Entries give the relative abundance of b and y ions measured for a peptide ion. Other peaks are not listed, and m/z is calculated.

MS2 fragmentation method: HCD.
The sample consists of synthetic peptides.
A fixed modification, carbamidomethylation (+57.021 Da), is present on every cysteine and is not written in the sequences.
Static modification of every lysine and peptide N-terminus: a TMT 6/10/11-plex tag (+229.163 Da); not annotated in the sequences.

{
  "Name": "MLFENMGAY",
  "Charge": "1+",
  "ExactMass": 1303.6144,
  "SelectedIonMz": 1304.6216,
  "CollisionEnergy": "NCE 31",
  "mz": [361.2107, 474.2948, 621.3632, 750.4058, 864.4487, 995.4892, 1052.5106, 1123.5477],
  "intensity": [560, 750, 520, 770, 1000, 440, 550, 340],
  "ion": ["b1", "b2", "b3", "b4", "b5", "b6", "b7", "b8"]
}

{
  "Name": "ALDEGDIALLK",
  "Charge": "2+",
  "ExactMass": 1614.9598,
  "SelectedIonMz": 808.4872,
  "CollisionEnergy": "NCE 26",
  "mz": [301.2073, 376.2757, 414.2914, 489.3598, 529.3184, 602.4438, 658.3609, 673.4810, 715.3824, 786.5651, 830.4093, 901.5920, 943.4934, 958.6135, 1014.5305, 1087.6560, 1127.6146, 1202.6830, 1240.6986, 1315.7671],
  "intensity": [320, 620, 310, 370, 1000, 260, 270, 350, 60, 740, 920, 70, 240, 260, 290, 650, 330, 200, 280, 150],
  "ion": ["b1", "y1", "b2", "y2", "b3", "y3", "b4", "y4", "b5", "y5", "b6", "y6", "b7", "y7", "b8", "y8", "b9", "y9", "b10", "y10"]
}

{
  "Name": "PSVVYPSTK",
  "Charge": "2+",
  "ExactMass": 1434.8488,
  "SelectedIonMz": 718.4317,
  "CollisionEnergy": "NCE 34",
  "mz": [376.2757, 414.2550, 477.3234, 513.3234, 564.3555, 612.3918, 661.4082, 775.4551, 824.4716, 872.5079, 923.5400, 959.5400, 1022.6083, 1060.5876, 1109.6404],
  "intensity": [270, 270, 100, 490, 60, 630, 1000, 520, 430, 10, 180, 20, 50, 20, 50],
  "ion": ["y1", "b2", "y2", "b3", "y3", "b4", "y4", "b5", "y5", "b6", "y6", "b7", "y7", "b8", "y8"]
}

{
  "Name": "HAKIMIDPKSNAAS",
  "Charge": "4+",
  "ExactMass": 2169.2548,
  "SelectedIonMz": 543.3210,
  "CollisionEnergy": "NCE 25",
  "mz": [106.0499, 177.0870, 248.1241, 303.5409, 347.2211, 362.1670, 384.9158, 398.2657, 423.2581, 449.1991, 452.2585, 454.8077, 520.3280, 574.6949, 576.8700, 603.7056, 634.3835, 641.7200, 665.3990, 689.0780, 903.5097],
  "intensity": [70, 120, 20, 20, 40, 10, 50, 10, 200, 20, 50, 20, 60, 410, 70, 180, 280, 500, 1000, 260, 10],
  "ion": ["y1", "y2", "y3", "b4+++", "b5+++", "y4", "b6+++", "b3++", "b7+++", "y5", "y7++", "b4++", "b5++", "b9+++", "b6++", "b10+++", "b7++", "b11+++", "b12+++", "b13+++", "y7"]
}

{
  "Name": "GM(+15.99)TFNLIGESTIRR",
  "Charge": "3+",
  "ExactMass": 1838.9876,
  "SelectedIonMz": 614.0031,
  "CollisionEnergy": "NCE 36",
  "mz": [166.1137, 175.1190, 222.6557, 273.1795, 287.1917, 316.6956, 331.2201, 381.2169, 409.7276, 434.2271, 444.3041, 466.2696, 522.8116, 535.2748, 545.3518, 579.8331, 632.3839, 653.3673, 682.3431, 703.8912, 761.4265, 796.3861, 818.4479, 833.4452, 909.4702, 931.5320, 1022.5542, 1044.6160, 1158.6589, 1208.6183],
  "intensity": [14, 800, 29, 43, 57, 557, 43, 71, 229, 86, 29, 243, 129, 329, 71, 57, 200, 1000, 157, 214, 100, 729, 857, 100, 371, 229, 29, 43, 29, 14],
  "ion": ["y2++", "y1", "y3++", "y4++", "b1", "y5++", "y2", "y6++", "y7++", "b2", "y3", "y8++", "y9++", "b3", "y4", "y10++", "y5", "y11++", "b4", "y12++", "y6", "b5", "y7", "b13++", "b6", "y8", "b7", "y9", "y10", "b9"]
}